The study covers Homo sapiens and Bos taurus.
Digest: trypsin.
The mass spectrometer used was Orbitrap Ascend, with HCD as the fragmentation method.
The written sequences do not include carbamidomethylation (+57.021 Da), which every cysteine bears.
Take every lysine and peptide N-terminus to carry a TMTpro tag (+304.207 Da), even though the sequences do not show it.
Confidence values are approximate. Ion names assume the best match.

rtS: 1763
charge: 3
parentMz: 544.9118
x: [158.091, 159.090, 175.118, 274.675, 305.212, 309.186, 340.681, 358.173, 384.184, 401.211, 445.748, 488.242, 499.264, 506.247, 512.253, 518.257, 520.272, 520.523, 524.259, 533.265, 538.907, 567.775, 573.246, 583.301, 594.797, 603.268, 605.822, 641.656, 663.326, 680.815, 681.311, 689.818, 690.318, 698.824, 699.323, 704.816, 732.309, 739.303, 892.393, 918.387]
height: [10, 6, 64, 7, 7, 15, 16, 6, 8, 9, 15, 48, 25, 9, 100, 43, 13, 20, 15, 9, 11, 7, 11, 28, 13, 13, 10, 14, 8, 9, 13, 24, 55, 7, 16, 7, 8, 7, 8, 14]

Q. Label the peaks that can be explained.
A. 175.118: y1+ | 401.211: y3+ | 488.242: y4+ | 603.268: y5+ | 732.309: y6+ | 918.387: y7+ | 274.675: b2++ | 358.173: b3++ | 573.246: b6++ | 158.091: y1-NH3+ | 384.184: y3-NH3+ | 309.186: b3-H3PO4++ | 524.259: b6-H3PO4++ | 567.775: b7-H3PO4++ | 680.815: b9-H3PO4++ | 512.253: precursor-H3PO4+++ | 538.907: precursor-H2O+++ | 159.090: immonium W | 305.212: intact tag | 681.311: b9-H3PO4++ iso1

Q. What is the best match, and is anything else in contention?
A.
1. SRS(ph)WEDSPER (0.90)
2. S(ph)RSWEDSPER (0.05)

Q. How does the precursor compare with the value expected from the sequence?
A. The mass error is -7.9 ppm, as the calculated m/z is 544.9161.

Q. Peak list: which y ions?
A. y1, y3, y4, y5, y6 and y7.

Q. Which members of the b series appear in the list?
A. b2, b3 and b6.